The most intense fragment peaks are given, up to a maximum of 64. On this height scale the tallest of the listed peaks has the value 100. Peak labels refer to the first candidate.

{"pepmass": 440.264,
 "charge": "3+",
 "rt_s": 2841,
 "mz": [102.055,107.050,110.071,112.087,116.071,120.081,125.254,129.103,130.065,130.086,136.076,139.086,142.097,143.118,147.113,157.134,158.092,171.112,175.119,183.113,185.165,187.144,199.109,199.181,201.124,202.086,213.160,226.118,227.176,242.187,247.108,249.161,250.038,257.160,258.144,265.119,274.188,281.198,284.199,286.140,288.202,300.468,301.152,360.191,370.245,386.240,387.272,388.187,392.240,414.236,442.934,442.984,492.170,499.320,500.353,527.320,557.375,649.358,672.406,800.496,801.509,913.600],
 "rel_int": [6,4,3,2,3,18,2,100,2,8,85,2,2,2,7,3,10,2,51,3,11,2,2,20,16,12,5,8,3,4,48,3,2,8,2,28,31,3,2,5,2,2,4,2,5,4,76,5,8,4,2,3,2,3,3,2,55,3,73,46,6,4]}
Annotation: 175.119 y1 | 274.188 y2 | 387.272 y3 | 500.353 y4 | 557.375 y5 | 672.406 y6 | 800.496 y7 | 913.600 y8 | 158.092 y1-NH3 | 257.160 y2-NH3 | 370.245 y3-NH3 | 392.240 y7-NH3^2 | 388.187 b3-H2O | 102.055 a1 | 265.119 a2 | 143.118 int(GI-CO) | 171.112 int(GI) | 185.165 int(LV-CO) | 199.181 int(LI-CO) | 213.160 int(LV) | 227.176 int(LI) | 242.187 int(IK) | 284.199 int(GIL) | 286.140 int(DGI) | 301.152 int(KDG) | 414.236 int(IKDG) | 112.087 imm. R-NH3 | 136.076 imm. Y
ID: EYLIKDGILVR (0.99)
Molecular formula: C61H103N15O17 | Share of listed intensity explained: 66% | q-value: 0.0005 | From protein: TldD/PmbA family protein (FUT82_12645, A0A0B7GX77) | Stretches of unproven order: E1-L3

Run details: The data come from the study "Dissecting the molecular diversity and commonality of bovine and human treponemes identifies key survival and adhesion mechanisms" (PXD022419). Sample conditions: material: cell pellet. Protease used: trypsin. Spectra were acquired on Q Exactive.